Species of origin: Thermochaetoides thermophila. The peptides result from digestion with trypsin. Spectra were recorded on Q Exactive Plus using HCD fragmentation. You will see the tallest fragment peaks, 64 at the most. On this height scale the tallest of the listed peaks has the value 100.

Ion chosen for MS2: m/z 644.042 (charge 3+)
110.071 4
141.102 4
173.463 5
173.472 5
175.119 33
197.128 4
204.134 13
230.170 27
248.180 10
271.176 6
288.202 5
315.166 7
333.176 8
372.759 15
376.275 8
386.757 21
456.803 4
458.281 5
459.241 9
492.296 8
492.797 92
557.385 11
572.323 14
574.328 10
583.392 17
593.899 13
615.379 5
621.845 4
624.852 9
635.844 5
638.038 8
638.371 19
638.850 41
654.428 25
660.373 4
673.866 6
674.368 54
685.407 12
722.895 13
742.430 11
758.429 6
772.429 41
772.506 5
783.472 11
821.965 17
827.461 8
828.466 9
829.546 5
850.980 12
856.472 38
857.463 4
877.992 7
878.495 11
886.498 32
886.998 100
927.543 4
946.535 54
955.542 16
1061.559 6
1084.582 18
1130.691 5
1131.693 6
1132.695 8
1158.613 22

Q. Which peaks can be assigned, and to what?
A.
175.12: y1
288.20: y2
583.39: y5
654.43: y6
783.47: y7
946.54: y8
1061.56: y9
1158.61: y10
772.51: b3
386.76: b3++
492.80: b5++
574.33: b6++
638.85: b7++
674.37: b8++
722.90: b9++
772.43: b10++
821.97: b11++
271.18: y2-NH3
638.04: precursor-H2O+++
638.37: precursor-NH3+++
197.13: internal-PV
230.17: whole tag

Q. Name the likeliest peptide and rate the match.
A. (+229.16)-GK(+229.16)QPDYEAPVVLR, probability 99%

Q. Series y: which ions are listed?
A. y1, y2, y5, y6, y7, y8, y9 and y10.